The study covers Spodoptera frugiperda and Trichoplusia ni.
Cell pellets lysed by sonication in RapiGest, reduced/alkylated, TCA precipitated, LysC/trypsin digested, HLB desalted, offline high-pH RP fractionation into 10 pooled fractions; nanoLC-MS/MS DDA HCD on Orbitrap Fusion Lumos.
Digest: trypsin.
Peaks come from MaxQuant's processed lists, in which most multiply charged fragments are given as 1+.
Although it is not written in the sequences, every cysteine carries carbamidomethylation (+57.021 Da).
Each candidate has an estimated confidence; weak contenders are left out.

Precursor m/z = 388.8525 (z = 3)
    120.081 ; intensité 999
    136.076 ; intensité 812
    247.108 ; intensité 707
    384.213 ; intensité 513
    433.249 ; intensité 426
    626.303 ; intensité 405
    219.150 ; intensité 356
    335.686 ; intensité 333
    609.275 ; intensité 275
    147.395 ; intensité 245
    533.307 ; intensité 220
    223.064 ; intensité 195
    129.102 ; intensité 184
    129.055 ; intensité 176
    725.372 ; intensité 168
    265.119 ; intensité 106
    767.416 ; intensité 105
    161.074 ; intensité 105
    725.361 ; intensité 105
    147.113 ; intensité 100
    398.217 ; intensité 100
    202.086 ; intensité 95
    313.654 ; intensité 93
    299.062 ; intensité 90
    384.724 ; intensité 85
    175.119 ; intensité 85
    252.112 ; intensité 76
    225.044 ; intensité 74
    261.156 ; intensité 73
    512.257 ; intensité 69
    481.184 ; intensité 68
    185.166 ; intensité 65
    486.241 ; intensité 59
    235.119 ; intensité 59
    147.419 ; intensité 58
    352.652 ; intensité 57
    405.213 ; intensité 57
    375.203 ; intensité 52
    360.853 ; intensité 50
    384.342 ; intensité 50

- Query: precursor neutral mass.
  1163.536 Da, where the mass equals 3 times (m/z − 1.00728).

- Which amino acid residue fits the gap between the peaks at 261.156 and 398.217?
  That is a gap of 137.061, so it matches histidine (H) (residue mass 137.059).

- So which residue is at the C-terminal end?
  Lysine, written K.

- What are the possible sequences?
    EYFVNNHNK, probability 99%

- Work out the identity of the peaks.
  120.081 -> imm F, 129.102 -> y1-H2O, 136.076 -> imm Y, 147.113 -> y1, 252.112 -> internal-NH, 261.156 -> y2, 265.119 -> a2, 313.654 -> y5++, 398.217 -> y3, 512.257 -> y4, 609.275 -> y5-NH3, 626.303 -> y5, 725.372 -> y6

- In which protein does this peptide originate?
  Protein KTI12 homolog (LOC113504227, A0A7E5WND8, Trichoplusia ni), residues 23 to 31.

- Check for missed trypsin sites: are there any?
  Missed cleavages: none.

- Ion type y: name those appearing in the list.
  y1, y2, y3, y4, y5 and y6.